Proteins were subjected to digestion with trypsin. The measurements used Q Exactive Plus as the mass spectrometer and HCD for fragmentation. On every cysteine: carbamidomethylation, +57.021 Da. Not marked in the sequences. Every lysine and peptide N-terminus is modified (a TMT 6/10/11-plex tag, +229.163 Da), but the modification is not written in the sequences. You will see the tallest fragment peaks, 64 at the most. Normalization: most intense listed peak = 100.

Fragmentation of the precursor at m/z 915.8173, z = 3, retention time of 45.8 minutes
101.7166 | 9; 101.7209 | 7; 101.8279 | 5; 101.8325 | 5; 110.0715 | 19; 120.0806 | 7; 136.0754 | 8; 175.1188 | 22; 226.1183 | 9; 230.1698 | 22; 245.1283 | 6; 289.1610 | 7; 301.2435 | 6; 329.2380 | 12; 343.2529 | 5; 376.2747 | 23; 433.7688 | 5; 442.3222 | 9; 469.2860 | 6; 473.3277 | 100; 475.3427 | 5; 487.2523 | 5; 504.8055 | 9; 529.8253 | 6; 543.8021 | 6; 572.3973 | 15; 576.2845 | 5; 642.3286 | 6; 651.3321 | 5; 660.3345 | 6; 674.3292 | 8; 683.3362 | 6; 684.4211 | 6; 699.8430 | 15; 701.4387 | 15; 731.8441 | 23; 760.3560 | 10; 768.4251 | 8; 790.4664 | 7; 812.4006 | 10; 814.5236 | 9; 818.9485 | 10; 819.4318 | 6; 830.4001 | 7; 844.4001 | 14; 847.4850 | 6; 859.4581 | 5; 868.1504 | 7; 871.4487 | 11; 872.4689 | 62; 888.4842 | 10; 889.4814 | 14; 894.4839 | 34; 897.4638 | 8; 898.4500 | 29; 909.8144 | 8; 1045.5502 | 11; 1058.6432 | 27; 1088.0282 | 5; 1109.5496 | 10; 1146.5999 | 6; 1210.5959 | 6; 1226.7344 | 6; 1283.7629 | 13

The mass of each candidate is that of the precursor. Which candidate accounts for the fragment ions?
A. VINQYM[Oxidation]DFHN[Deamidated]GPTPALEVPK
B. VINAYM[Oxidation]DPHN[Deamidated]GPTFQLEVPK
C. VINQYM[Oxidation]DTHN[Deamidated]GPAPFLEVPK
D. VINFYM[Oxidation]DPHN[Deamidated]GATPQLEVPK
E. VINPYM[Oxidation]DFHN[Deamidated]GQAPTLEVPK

Answer: C

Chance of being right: 0.98
Assignments:
m/z 376.2747: y1
m/z 473.3277: y2
m/z 572.3973: y3
m/z 701.4387: y4
m/z 814.5236: y5
m/z 1058.6432: y7
m/z 529.8253: y7 2+
m/z 1226.7344: y9
m/z 1283.7629: y10
m/z 768.4251: y12 2+
m/z 818.9485: y13 2+
m/z 329.2380: b1
m/z 442.3222: b2
m/z 684.4211: b4
m/z 847.4850: b5
m/z 1109.5496: b7
m/z 1210.5959: b8
m/z 674.3292: b9 2+
m/z 731.8441: b10 2+
m/z 760.3560: b11 2+
m/z 844.4001: b13 2+
m/z 1045.5502: b7-CH4SO
m/z 1146.5999: b8-CH4SO
m/z 301.2435: a1
m/z 894.4839: precursor-CH4SO 3+
m/z 909.8144: precursor-H2O 3+
m/z 226.1183: int. GPA
m/z 245.1283: int. PF
m/z 487.2523: int. PFLE
m/z 110.0715: immonium H
m/z 120.0806: immonium F
m/z 136.0754: immonium Y
m/z 230.1698: tag ion